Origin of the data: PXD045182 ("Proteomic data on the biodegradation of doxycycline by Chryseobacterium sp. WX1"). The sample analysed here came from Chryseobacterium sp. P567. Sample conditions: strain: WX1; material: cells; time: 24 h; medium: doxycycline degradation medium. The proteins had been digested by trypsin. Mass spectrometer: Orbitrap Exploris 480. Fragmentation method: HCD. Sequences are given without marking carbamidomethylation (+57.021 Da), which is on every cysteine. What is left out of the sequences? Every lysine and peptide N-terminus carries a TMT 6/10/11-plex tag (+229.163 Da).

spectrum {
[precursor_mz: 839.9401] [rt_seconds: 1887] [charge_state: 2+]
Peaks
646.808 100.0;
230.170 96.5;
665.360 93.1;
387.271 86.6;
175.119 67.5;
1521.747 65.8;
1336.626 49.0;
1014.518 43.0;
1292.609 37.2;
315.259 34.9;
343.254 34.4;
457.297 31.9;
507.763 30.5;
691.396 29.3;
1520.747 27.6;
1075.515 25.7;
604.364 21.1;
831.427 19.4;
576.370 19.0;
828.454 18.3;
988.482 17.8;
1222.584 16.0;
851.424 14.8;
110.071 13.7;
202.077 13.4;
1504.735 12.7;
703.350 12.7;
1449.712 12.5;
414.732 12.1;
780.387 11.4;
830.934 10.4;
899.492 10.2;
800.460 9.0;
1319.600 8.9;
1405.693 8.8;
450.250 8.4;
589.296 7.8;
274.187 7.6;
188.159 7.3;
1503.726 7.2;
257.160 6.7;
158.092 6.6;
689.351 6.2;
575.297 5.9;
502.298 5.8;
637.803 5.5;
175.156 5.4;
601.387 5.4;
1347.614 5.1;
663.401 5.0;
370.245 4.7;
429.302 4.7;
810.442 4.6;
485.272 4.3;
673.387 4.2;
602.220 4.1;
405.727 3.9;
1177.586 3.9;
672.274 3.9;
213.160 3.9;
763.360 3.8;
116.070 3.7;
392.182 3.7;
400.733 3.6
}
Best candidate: INFSHADYDLVR (prob. 0.99)
Molecular formula: C73[13C]4H116N19[15N]O22 | Calculated monoisotopic mass: 1677.8678 Da | Bonds covered: 11 of 11 | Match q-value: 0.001
What each peak is: 175.119 -> y(1) | 274.187 -> y(2) | 387.271 -> y(3) | 502.298 -> y(4) | 665.360 -> y(5) | 780.387 -> y(6) | 851.424 -> y(7) | 988.482 -> y(8) | 1075.515 -> y(9) | 1222.584 -> y(10) | 1336.626 -> y(11) | 343.254 -> b(1) | 457.297 -> b(2) | 604.364 -> b(3) | 691.396 -> b(4) | 828.454 -> b(5) | 899.492 -> b(6) | 450.250 -> b(6)^2 | 1014.518 -> b(7) | 507.763 -> b(7)^2 | 1177.586 -> b(8) | 589.296 -> b(8)^2 | 1292.609 -> b(9) | 646.808 -> b(9)^2 | 1405.693 -> b(10) | 703.350 -> b(10)^2 | 158.092 -> y(1)-NH3 | 257.160 -> y(2)-NH3 | 370.245 -> y(3)-NH3 | 485.272 -> y(4)-NH3 | 763.360 -> y(6)-NH3 | 1319.600 -> y(11)-NH3 | 673.387 -> b(4)-H2O | 810.442 -> b(5)-H2O | 637.803 -> b(9)-H2O^2 | 315.259 -> a(1) | 429.302 -> a(2) | 576.370 -> a(3) | 663.401 -> a(4) | 800.460 -> a(5) | 830.934 -> prec-H2O^2 | 831.427 -> prec-NH3^2 | 213.160 -> internal-LV | 392.182 -> internal-YDL | 110.071 -> H immonium | 230.170 -> cleaved tag